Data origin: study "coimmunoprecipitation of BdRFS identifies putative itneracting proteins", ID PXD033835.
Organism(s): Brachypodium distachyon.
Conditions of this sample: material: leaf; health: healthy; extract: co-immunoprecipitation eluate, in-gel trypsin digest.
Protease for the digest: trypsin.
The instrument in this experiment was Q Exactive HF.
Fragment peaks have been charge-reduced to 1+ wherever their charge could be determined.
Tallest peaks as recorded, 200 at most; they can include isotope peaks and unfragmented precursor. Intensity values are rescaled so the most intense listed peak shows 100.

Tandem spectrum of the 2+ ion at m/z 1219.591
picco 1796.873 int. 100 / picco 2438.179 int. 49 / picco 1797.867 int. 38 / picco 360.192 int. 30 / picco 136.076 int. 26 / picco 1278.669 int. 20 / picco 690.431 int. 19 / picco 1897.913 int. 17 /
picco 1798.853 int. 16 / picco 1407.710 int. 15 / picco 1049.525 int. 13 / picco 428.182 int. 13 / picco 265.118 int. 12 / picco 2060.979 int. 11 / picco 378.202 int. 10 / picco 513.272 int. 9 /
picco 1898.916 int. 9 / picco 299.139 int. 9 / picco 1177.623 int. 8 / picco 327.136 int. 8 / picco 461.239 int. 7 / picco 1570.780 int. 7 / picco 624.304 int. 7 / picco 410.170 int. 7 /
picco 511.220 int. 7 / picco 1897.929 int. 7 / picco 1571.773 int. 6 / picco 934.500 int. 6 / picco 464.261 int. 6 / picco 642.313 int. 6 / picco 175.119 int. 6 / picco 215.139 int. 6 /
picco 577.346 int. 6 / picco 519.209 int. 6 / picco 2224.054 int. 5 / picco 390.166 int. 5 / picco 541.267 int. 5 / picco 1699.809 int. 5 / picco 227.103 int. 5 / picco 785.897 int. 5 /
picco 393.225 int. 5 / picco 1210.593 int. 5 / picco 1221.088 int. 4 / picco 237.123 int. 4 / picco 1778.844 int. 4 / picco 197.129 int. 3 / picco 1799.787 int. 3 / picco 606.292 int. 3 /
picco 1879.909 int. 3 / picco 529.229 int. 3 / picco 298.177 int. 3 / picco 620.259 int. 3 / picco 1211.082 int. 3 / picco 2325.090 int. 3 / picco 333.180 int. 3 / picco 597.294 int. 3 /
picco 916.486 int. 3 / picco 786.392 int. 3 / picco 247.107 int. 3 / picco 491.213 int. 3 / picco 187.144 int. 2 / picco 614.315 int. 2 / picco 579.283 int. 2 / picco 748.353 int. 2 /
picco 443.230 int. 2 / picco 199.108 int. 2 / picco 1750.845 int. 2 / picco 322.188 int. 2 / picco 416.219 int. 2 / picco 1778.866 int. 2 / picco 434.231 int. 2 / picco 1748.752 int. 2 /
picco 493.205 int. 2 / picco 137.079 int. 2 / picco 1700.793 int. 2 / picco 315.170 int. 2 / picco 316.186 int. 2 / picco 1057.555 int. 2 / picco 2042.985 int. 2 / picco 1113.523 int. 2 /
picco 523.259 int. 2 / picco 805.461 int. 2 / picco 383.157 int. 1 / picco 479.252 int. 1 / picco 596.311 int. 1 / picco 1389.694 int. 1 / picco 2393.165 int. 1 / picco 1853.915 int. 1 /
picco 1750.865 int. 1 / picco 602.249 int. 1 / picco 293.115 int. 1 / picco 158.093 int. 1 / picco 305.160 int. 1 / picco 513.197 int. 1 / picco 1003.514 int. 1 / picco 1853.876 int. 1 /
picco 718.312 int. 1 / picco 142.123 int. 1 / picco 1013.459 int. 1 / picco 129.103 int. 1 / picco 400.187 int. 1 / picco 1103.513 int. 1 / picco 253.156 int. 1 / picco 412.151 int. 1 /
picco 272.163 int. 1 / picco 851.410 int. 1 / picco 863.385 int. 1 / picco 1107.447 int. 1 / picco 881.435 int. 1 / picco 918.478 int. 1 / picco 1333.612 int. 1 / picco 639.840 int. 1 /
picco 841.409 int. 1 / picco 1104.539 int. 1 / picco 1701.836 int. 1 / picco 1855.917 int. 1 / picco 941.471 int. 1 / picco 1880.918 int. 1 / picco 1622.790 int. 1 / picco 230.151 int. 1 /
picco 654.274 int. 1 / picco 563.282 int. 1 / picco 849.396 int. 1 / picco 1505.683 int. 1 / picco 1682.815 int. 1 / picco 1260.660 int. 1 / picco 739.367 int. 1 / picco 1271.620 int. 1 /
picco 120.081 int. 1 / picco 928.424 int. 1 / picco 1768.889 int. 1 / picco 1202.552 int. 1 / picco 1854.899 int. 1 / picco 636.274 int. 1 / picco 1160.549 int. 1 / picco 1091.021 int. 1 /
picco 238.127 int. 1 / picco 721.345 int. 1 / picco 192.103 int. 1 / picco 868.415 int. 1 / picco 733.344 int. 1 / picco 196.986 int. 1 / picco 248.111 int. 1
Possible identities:
* LTYYTPEYETKDT[Formyl]DILAAFR: 90%
Modified residues: formylation on T13
Theoretical neutral mass: 2437.1689 Da
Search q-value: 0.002
Ion assignments:
120.081 imm. F
136.076 imm. Y
137.079 imm. Y M+1
158.093 y1-17
175.119 y1
187.144 a2
197.129 b2-18
199.108 internal TP
215.139 b2
227.103 internal PE
230.151 internal TK
237.123 internal TY-28
238.127 internal TY-28 M+1
247.107 internal TY-18
248.111 internal TY-18 M+1
265.118 internal TY
293.115 internal EY
299.139 internal YY-28
305.160 y2-17
322.188 y2
327.136 internal YY
360.192 b3-18
378.202 b3
390.166 internal PEY
393.225 y3
410.170 internal TYY-18
428.182 internal TYY
464.261 y4
491.213 internal YTPE
513.272 a4
519.209 internal PEYE
523.259 b4-18
529.229 internal TYYT
541.267 b4
577.346 y5
614.315 a5
620.259 internal PEYET
624.304 b5-18
639.840 y11^2+
642.313 b5
690.431 y6
739.367 b6
748.353 internal PEYETK
785.897 y13^2+
786.392 y13^2+ M+1
805.461 y7
841.409 y14-18^2+
868.415 b7
916.486 y8-18
934.500 y8
1013.459 b8-18
1049.525 y9
1103.513 y18-18^2+
1177.623 y10
1210.593 prec-18^2+
1260.660 y11-18
1278.669 y11
1389.694 y12-18
1407.710 y12
1570.780 y13
1571.773 y13 M+1
1699.809 y14
1748.752 b14
1778.866 y15-18
1796.873 y15
1797.867 y15 M+1
1879.909 y16-18
1880.918 y16-18 M+1
1897.913 y16
1898.916 y16 M+1
2042.985 y17-18
2060.979 y17
2224.054 y18
2325.090 y19
2438.179 prec